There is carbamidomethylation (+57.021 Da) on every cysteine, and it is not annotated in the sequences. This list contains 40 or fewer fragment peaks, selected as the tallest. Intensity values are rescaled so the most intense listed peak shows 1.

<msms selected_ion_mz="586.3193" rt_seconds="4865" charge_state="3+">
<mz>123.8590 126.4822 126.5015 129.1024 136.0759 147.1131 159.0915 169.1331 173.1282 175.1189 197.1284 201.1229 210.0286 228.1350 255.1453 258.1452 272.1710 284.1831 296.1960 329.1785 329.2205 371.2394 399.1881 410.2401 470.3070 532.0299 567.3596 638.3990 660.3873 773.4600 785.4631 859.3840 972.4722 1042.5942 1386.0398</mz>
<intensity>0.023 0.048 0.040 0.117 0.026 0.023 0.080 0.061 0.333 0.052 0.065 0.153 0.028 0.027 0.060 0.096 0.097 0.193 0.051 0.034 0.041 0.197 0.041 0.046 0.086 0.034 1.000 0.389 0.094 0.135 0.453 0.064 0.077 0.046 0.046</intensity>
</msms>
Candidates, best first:
#1 SLGVAMEGNIFAPVVPR (very strong, 99%)
Mods: none; Chemical formula: C79H129N21O22S; Calculated monoisotopic mass: 1755.9342 Da; Mass error: +1.1 ppm; Matched intensity: 79%; Cleavages seen: 9 of 16; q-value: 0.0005; From protein: non-chaperonin molecular chaperone ATPase (SMACR_04972, A0A8S8ZGD3); Residues: 490-506; Organism: Sordaria macrospora
Peak annotations: [(567.3596, "y5"), (785.4631, "y7"), (638.3990, "y6"), (173.1282, "a2"), (371.2394, "y3"), (284.1831, "y5^2+"), (201.1229, "b2"), (272.1710, "y2"), (258.1452, "b3"), (470.3070, "y4"), (972.4722, "b10"), (197.1284, "int(PV)"), (169.1331, "int(PV-28)"), (255.1453, "y2-17"), (175.1189, "y1"), (296.1960, "int(PVV)"), (410.2401, "b5-18"), (228.1350, "int(NI)")]

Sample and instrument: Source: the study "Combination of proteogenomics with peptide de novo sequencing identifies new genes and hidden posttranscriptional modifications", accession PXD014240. The sample comes from Sordaria macrospora. Sample details: strain: R19027 (wild type); genotype: wild type; genome: PRJNA391581; material: mycelium; time: 7 days; medium: BMM liquid medium; method: trypsin digestion, pH 8. The proteins underwent trypsin digestion.